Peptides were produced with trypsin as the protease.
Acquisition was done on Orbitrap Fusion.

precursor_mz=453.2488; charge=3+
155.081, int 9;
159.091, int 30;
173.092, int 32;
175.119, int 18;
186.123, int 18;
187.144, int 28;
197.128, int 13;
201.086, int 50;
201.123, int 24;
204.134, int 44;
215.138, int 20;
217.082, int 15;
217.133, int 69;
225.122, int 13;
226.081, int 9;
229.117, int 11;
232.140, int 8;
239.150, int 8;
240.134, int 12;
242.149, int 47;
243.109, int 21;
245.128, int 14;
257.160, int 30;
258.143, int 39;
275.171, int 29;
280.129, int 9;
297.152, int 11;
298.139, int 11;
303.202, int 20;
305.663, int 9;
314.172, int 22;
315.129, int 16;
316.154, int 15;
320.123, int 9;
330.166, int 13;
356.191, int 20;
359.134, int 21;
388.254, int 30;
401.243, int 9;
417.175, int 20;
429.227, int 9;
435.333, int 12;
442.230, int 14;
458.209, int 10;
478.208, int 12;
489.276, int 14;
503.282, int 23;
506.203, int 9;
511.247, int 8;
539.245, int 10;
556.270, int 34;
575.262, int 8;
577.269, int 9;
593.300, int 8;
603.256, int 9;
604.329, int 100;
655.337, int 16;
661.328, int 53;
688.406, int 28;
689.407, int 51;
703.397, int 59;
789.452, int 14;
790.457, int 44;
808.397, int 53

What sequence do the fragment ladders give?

The precursor ion at m/z 453.2488 carries charge 3+, so its neutral mass is 1356.725 Da.

Reading the y ions from the C-terminus, with water plus a proton (19.018) as the start:
y2 275.171: +256.153 = a gap, perhaps K + Q
y3 388.254: +113.083 = L/I
y4 503.282: +115.028 = D
y5 604.329: +101.047 = T
y6 703.397: +99.068 = V
Gap from the last y ion to MH+: 654.33 = a gap of unknown composition

With a proton (1.007) as the starting point, the b ladder from the N-terminus reads:
b2 201.086: +200.079 = a gap, perhaps A + E
b3 314.172: +113.086 = L/I
b4 442.230: +128.058 = Q
b5 556.270: +114.040 = N
b6 655.337: +99.067 = V

Combined: [200.079]LQNVVTDL[256.153]. These steps give only the mass of each gap. Leu and Ile weigh the same, so both are written L.

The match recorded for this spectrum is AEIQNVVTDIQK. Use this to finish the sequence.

Gap 200.079 -> AE (200.080)
Gap 256.153 -> QK (256.154)
The whole peptide comes to 1356.725 Da, against 1356.725 measured.

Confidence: secure
Explained peaks:
y5: 604.33
y6: 703.40
b2: 201.09
y2-NH3: 258.14
b5: 556.27
a2: 173.09
y2-H2O: 257.16
y3: 388.25
y2: 275.17
y4: 503.28
b3: 314.17
int(IQN): 356.19
b6: 655.34
b4: 442.23
int(TDI): 330.17
b5-NH3: 539.25